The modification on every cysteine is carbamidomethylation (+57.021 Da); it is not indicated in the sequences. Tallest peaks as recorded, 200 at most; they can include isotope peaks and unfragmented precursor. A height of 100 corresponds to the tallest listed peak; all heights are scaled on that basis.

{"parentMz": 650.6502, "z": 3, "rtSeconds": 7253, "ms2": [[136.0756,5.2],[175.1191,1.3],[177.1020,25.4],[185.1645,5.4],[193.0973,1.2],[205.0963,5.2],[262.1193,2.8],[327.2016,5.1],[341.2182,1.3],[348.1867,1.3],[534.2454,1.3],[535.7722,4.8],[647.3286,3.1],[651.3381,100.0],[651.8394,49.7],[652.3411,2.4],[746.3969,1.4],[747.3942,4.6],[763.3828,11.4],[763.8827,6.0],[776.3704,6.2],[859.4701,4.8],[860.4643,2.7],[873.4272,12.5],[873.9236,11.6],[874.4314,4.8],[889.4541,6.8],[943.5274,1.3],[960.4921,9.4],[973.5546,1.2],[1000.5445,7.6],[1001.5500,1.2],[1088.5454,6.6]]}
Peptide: GFGYSVDSHGPVASLQSGGK
Probability: 0.90
PTMs: none; Molecular formula: C85H128N24O29; Mass error: +0.4 ppm; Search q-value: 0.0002; Source protein: 3-phosphoshikimate 1-carboxyvinyltransferase (aroA, Q88M05); Protein positions: 514-533; Neutral mass: 1948.929 Da
Fragment matches:
- 177.1020: a2
- 873.4272: y18^2
- 873.9236: y18^2 isotope
- 763.3828: y16^2
- 1000.5445: y11
- 763.8827: y16^2 isotope
- 136.0756: Y immonium
- 205.0963: b2
- 874.4314: y18^2 2nd isotope
- 747.3942: y8
- 262.1193: b3
- 348.1867: y4
- 943.5274: y10
- 1001.5500: y11 isotope

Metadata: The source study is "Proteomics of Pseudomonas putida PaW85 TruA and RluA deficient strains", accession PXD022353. This one is from Pseudomonas putida KT2440. Recorded for this sample: strain: PaW85 (KT2440 isogenic); material: whole cells; genotype: truA deletion; medium: M9 glucose + casamino acids; time: mid-log phase. Proteolytic enzyme: trypsin. Instrument | LTQ Orbitrap XL.